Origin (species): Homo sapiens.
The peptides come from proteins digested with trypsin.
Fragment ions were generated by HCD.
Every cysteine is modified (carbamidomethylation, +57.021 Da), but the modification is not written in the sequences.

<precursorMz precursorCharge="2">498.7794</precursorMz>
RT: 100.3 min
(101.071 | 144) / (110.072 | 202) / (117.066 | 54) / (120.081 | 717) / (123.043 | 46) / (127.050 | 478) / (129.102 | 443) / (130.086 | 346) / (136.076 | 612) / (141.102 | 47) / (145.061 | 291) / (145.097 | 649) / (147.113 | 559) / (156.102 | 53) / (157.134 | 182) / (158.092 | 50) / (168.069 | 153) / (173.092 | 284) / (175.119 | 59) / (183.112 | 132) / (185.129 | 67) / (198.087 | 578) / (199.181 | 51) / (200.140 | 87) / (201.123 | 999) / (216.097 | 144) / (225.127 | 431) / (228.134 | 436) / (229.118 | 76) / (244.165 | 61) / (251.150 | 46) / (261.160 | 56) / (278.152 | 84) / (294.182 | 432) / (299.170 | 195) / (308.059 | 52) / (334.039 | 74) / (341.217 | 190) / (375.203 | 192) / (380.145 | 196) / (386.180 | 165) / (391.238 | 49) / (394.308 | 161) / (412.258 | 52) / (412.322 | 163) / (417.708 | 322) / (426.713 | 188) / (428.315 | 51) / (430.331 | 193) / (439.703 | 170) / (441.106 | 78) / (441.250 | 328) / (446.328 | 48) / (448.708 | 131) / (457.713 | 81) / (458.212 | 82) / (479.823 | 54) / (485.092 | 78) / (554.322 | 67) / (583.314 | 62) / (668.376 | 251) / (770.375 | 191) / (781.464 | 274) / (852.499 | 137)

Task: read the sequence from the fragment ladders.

The precursor ion (m/z 498.7794, charge 2+) has a neutral mass of 995.544 Da.

Start at 19.018 (water plus a proton) and follow the y series from the C-terminus:
y1 147.113: +128.095 = K
y2 294.182: +147.069 = F
y3 441.250: +147.068 = F
y5 668.376: +227.126 = a gap, perhaps A + R, or L/I + N, or Q + V
y6 781.464: +113.088 = L/I
y7 852.499: +71.035 = A
Delta mass, final y ion to intact peptide (MH+): 144.05 = a gap, perhaps G + S

b series read N-terminus first; origin at a proton (1.007):
b(n) 145.061: +144.054 = a gap, perhaps G + S
b(n) 216.097: +71.036 = A

Sequence with mass gaps: [144.054]AL[227.126]FFK. L is written for L/I.

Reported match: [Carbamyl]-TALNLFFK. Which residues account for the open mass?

Gap 144.054 -> [Carbamyl]-T (144.053)
Gap 227.126 -> NL (227.127)
Calculated mass 995.544 Da; observed 995.544 Da.

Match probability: 99%
Labelled peaks: 117.07 -> a1 | 120.08 -> imm. F | 129.10 -> y1-H2O | 130.09 -> y1-NH3 | 145.06 -> b1 | 147.11 -> y1 | 198.09 -> b2-H2O | 216.10 -> b2 | 294.18 -> y2 | 299.17 -> int ALN | 341.22 -> int LNL | 375.20 -> int NLF | 391.24 -> y6(2+) | 412.26 -> int ALNL | 441.25 -> y3 | 668.38 -> y5 | 781.46 -> y6 | 852.50 -> y7